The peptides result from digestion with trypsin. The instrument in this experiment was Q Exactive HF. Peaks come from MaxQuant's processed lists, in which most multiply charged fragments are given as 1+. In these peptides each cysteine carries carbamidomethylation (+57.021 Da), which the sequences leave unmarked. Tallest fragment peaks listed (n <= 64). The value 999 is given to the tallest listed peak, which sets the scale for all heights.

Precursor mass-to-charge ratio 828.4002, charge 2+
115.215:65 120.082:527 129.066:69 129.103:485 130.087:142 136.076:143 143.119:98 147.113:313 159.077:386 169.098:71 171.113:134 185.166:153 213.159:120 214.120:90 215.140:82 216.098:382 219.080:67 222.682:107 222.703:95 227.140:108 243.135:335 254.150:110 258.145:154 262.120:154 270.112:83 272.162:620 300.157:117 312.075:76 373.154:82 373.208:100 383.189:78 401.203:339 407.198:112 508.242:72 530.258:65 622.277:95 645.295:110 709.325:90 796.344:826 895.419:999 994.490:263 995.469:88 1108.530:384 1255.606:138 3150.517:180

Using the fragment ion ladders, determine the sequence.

The 2+ precursor at m/z 828.4002 corresponds to a neutral mass of 1654.786 Da.

y ions in order from the C-terminus, measured from water plus a proton (19.018):
y1 147.113: +128.095 = K
y3 407.198: +260.085 = a gap that fits E + M (order open)
y4 508.242: +101.044 = T
y5 622.277: +114.035 = N
y6 709.325: +87.048 = S
y7 796.344: +87.019 = S
y8 895.419: +99.075 = V
y9 994.490: +99.071 = V
y10 1108.530: +114.040 = N
y11 1255.606: +147.076 = F
Intact peptide (MH+) less the final y ion: 400.19 = a gap, left open

With a proton (1.007) as the starting point, the b ladder from the N-terminus reads:
b2 159.077: +158.070 = a gap that fits A + S, or G + T (order open)
b3 272.162: +113.085 = L/I
b4 401.203: +129.041 = E

So far the sequence reads <gap 158.070>LEFNVVSSNT<gap 260.085>K, with masses in place of the unread parts. Each L may be isoleucine.

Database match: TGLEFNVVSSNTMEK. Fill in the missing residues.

The gap of 158.070 is TG, calculated 158.069.
The gap of 260.085 is ME, calculated 260.083.
Whole peptide: calculated 1654.787 Da, measured 1654.786.

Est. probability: 99%
What each peak is:
120.08 imm. F
129.10 y1-H2O
130.09 y1-NH3
143.12 int. GL-CO
147.11 y1
159.08 b2
171.11 int. GL
214.12 int. NV
215.14 int. LE-CO
216.10 int. NT
243.14 int. LE
254.15 b3-H2O
258.15 y2-H2O
262.12 int. FN
272.16 b3
300.16 int. GLE
373.21 a4
383.19 b4-H2O
401.20 b4
407.20 y3
508.24 y4
530.26 b5-H2O
622.28 y5
645.30 b6-NH3
709.33 y6
796.34 y7
895.42 y8
994.49 y9
1108.53 y10
1255.61 y11